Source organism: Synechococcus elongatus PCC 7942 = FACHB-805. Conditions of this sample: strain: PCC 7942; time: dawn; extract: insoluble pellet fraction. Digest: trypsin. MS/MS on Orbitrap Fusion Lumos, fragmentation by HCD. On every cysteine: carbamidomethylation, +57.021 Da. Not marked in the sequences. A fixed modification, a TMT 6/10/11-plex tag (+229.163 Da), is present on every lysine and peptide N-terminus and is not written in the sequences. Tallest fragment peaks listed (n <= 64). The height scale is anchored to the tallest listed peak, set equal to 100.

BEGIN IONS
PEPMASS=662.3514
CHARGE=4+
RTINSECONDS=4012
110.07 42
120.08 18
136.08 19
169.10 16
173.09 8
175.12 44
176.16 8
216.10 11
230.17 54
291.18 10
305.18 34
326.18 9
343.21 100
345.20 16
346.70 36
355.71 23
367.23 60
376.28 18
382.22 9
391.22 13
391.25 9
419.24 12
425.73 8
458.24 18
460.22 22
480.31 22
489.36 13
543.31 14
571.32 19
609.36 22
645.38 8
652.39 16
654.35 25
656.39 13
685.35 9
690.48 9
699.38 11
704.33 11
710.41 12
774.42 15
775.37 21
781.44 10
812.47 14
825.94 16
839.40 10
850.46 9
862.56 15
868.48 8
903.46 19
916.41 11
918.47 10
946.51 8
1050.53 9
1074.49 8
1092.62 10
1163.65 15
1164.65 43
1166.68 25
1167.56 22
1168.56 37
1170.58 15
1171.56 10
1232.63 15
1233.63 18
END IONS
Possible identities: {"HIETASQPALHYEQLQIDPAR": 0.99}
Mods: only the fixed ones; Chemical formula: C114[13C]4H185N32[15N]O36; Theoretical neutral mass: 2645.3765 Da; Cleavages seen: 13 of 20; From protein: Two component transcriptional regulator, winged helix family (Synpcc7942_0556, Q31QT1); Taxon: Synechococcus elongatus; Precursor neutral mass: 2645.376 Da; Order not shown by the fragments: S6-Q7, P8-L10, Y12-L15, P19-A20
Fragment assignments:
m/z 343.21: y3
m/z 367.23: b1
m/z 230.17: whole tag
m/z 175.12: y1
m/z 110.07: H immonium
m/z 346.70: b4-H2O 2+
m/z 305.18: b3 2+
m/z 355.71: b4 2+
m/z 609.36: b3
m/z 480.31: b2
m/z 571.32: y5
m/z 136.08: Y immonium
m/z 1233.63: y10 13C
m/z 458.24: y4
m/z 169.10: int. PA
m/z 825.94: y14 2+
m/z 1232.63: y10
m/z 391.22: b5 2+
m/z 710.41: b4
m/z 419.24: int. PALH
m/z 699.38: y6
m/z 216.10: int. SQ
m/z 781.44: b5
m/z 850.46: b6-H2O
m/z 685.35: y11 2+
m/z 382.22: b5-H2O 2+
m/z 326.18: y3-NH3
m/z 425.73: b6-H2O 2+
m/z 173.09: int. TA